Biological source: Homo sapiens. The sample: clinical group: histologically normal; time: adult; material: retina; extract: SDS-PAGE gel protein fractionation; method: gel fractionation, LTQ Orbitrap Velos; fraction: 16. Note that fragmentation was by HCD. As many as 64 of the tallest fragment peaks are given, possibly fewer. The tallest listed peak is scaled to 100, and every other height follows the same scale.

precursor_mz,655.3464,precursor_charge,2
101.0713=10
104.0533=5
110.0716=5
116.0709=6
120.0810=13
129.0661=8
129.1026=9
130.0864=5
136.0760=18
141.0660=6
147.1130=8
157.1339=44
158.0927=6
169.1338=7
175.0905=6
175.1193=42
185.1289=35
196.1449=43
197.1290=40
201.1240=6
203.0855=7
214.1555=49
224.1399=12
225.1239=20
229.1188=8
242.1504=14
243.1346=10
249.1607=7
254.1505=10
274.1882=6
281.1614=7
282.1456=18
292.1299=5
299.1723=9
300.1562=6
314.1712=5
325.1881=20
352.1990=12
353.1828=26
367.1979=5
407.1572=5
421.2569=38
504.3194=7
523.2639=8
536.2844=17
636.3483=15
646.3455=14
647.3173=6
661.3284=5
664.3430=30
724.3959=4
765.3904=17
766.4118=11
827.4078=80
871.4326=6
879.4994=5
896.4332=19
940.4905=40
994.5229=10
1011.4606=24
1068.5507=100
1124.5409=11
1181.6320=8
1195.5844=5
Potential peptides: {"QLGALYQDFVR": "confident"}
Formula: C60H92N16O17
Monoisotopic mass: 1308.6826 Da
Error: -3.3 ppm
Bonds covered: 10 of 10
Precursor neutral mass: 1308.678 Da
Order not shown by the fragments: none
Identified fragments:
ion	m/z
a1	101.0713
F immonium	120.0810
internal-GA	129.0661
Y immonium	136.0760
internal-AL-CO	157.1339
y1-NH3	158.0927
y1	175.1193
internal-AL	185.1289
a2	214.1555
b2-H2O	224.1399
b2-NH3	225.1239
b2	242.1504
y2	274.1882
b3-H2O	281.1614
b3-NH3	282.1456
internal-YQ	292.1299
b3	299.1723
b4-H2O	352.1990
b4-NH3	353.1828
internal-YQD	407.1572
y3	421.2569
y4	536.2844
y5-NH3	647.3173
y5	664.3430
y6	827.4078
b8-H2O	871.4326
y7	940.4905
y9	1068.5507
y10	1181.6320